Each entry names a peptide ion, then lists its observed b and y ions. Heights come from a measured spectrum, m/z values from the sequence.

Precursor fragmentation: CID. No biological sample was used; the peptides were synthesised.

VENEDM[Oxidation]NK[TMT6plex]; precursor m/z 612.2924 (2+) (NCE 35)
229.12	5	b2
343.16	5	b3
376.28	24	y1
441.22	3	y5^2
472.20	12	b4
490.32	34	y2
498.24	100	y6^2
562.76	14	y7^2
587.23	13	b5
637.35	24	y3
734.27	8	b6
752.38	37	y4
848.31	5	b7
881.42	13	y5
995.47	12	y6

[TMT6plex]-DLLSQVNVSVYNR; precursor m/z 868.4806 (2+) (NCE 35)
289.16	2	y2
345.20	71	b1
452.23	19	y3
458.28	67	b2
551.29	12	y4
571.37	73	b3
638.33	44	y5
658.40	19	b4
737.39	19	y6
786.46	35	b5
851.44	67	y7
885.52	33	b6
950.51	33	y8
999.57	42	b7
1078.56	27	y9
1098.64	37	b8
1165.60	100	y10
1185.67	17	b9
1278.68	54	y11
1284.74	6	b10
1391.76	29	y12
1447.80	6	b11
1561.84	10	b12

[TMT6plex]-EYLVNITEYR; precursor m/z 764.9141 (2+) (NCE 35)
338.18	100	y2
359.21	49	b1
398.20	2	y6^2
447.74	1	y7^2
467.22	8	y3
504.28	1	y8^2
522.28	67	b2
568.27	17	y4
635.36	82	b3
681.36	17	y5
734.43	90	b4
795.40	47	y6
848.47	70	b5
894.47	55	y7
961.56	55	b6
1007.55	44	y8
1062.60	28	b7
1170.62	66	y9
1191.65	92	b8
1354.71	17	b9

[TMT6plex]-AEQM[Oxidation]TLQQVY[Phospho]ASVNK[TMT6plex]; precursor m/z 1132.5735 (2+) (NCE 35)
376.28	45	y1
430.25	43	b2
490.32	66	y2
545.28	2	y7^2
558.31	61	b3
589.39	32	y3
609.31	1	y8^2
673.34	8	y9^2
676.42	58	y4
705.34	19	b4
729.88	11	y10^2
747.46	61	y5
780.41	2	y11^2
806.39	30	b5
853.92	1	y12^2
919.48	69	b6
982.47	5	y14^2
990.49	100	y6
1047.53	90	b7
1089.55	75	y7
1175.59	37	b8
1217.61	6	y8
1274.66	62	b9
1345.67	8	y9
1458.76	31	y10
1517.69	11	b10
1559.80	49	y11
1588.73	16	b11
1675.76	7	b12
1706.84	4	y12
1774.83	6	b13
1888.87	16	b14
1963.94	2	y14

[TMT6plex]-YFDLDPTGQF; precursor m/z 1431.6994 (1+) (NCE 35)
540.30	100	b2
549.27	1	y5
655.33	6	b3
768.41	3	b4
883.44	9	b5
892.40	19	y8
1039.47	3	y9
1081.54	64	b7
1138.56	37	b8
1266.62	40	b9

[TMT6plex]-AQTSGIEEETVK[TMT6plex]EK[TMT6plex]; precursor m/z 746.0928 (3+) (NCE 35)
301.21	7	b1
376.28	34	y1
429.27	7	b2
431.79	9	y3^2
481.33	7	y4^2
505.32	23	y2
530.31	7	b3
531.85	23	y5^2
596.37	16	y6^2
617.35	16	b4
660.89	20	y7^2
674.37	18	b5
725.41	100	y8^2
781.96	7	y9^2
787.45	11	b6
810.47	11	y10^2
853.98	9	y11^2
862.58	18	y3
866.48	9	b12^2
904.51	11	y12^2
916.49	16	b7
931.00	32	b13^2
961.64	9	y4
968.54	11	y13^2
1045.54	14	b8
1174.58	7	b9
1191.73	2	y6
1275.63	2	b10
1320.78	5	y7

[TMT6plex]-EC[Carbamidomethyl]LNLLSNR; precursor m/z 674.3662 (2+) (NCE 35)
289.16	5	y2
358.71	5	y6^2
359.21	55	b1
376.19	19	y3
489.28	17	y4
519.24	31	b2
602.36	16	y5
632.33	23	b3
716.40	27	y6
746.37	60	b4
829.49	25	y7
859.45	85	b5
972.54	100	b6
989.52	71	y8
1059.57	26	b7
1173.61	33	b8

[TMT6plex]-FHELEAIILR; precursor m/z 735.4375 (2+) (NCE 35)
288.20	9	y2
293.21	3	y5^2
377.24	42	b1
401.29	71	y3
414.27	4	y7^2
443.24	20	b5^2
478.79	100	y8^2
514.30	39	b2
535.30	27	b7^2
547.32	21	y9^2
585.41	74	y5
591.84	67	b8^2
643.34	54	b3
648.38	9	b9^2
714.45	83	y6
756.42	19	b4
827.53	74	y7
885.47	65	b5
956.58	78	y8
1069.59	48	b7
1093.64	98	y9
1182.67	32	b8
1295.76	35	b9

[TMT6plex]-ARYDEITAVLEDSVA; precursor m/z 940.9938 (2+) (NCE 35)
301.21	2	b1
457.31	2	b2
539.79	19	b7^2
575.31	18	b8^2
620.37	2	b3
624.84	37	b9^2
633.31	4	y6
681.38	24	b10^2
732.38	3	y7
735.40	21	b4
745.91	73	b11^2
790.89	4	y14^2
803.41	79	y8
846.94	100	b13^2
864.44	11	b5
896.47	55	b14^2
904.46	10	y9
977.53	8	b6
1078.57	14	b7
1149.61	13	b8
1248.68	26	b9
1361.76	9	b10
1490.81	4	b11
1605.83	1	b12

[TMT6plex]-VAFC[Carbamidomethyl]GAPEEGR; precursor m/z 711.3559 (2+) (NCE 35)
232.14	25	y2
329.24	44	b1
361.18	33	y3
400.28	37	b2
490.23	2	y4
547.34	29	b3
587.28	36	y5
658.32	9	y6
715.34	15	y7
764.40	27	b5
835.43	100	b6
875.37	34	y8
932.49	2	b7
1022.44	42	y9
1061.53	45	b8
1093.47	93	y10
1190.57	44	b9
1247.59	10	b10

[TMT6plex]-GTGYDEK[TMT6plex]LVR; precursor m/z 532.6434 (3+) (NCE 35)
175.12	9	y1
274.19	1	y2
372.77	16	y4^2
387.27	1	y3
388.24	1	b2
437.29	100	y5^2
445.26	2	b3
494.80	2	y6^2
604.85	20	y8^2
608.32	4	b4
655.37	3	y9^2
661.87	40	b8^2
711.41	61	b9^2
723.35	40	b5
852.39	4	b6

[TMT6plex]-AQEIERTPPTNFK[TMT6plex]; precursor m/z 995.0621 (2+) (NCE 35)
301.21	3	b1
376.28	10	y1
429.27	6	b2
466.77	1	y6^2
523.34	10	y2
558.31	24	b3
595.35	13	y8^2
637.39	10	y3
671.39	13	b4
676.87	1	b10^2
716.41	17	y10^2
733.89	11	b11^2
738.43	5	y4
780.93	2	y11^2
800.44	39	b5
807.43	4	b12^2
835.49	18	y5
844.96	5	y12^2
932.54	100	y6
956.54	28	b6
1033.59	20	y7
1057.58	24	b7
1154.64	2	b8
1189.69	28	y8
1318.73	10	y9
1352.74	3	b10
1431.82	12	y10
1466.78	9	b11
1560.86	4	y11
1613.85	5	b12
1688.92	2	y12

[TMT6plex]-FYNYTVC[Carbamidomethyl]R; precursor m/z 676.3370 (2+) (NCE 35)
335.15	4	y2
349.67	14	y5^2
377.24	36	b1
434.22	7	y3
488.22	1	y7^2
535.27	15	y4
540.30	21	b2
654.34	100	b3
698.33	18	y5
812.37	29	y6
817.41	32	b4
918.46	51	b5
975.44	78	y7
1017.52	50	b6
1177.55	28	b7

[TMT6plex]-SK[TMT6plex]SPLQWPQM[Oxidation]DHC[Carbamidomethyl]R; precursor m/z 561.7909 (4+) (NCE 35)
236.61	2	y3^2
335.15	4	y2
337.73	1	b2^2
367.64	2	y5^2
381.25	6	b3^2
429.78	3	b4^2
431.67	1	y6^2
462.87	4	y10^3
472.21	11	y3
480.19	24	y7^2
486.32	28	b5^2
495.22	4	y11^3
524.23	2	y12^3
550.35	100	b6^2
573.23	4	y8^2
587.24	5	y4
637.26	3	y9^2
643.39	63	b7^2
674.46	2	b2
690.68	4	b13^3
691.91	1	b8^2
734.27	6	y5
742.33	1	y11^2
755.94	5	b9^2
862.33	3	y6
886.97	4	b11^2
959.38	14	y7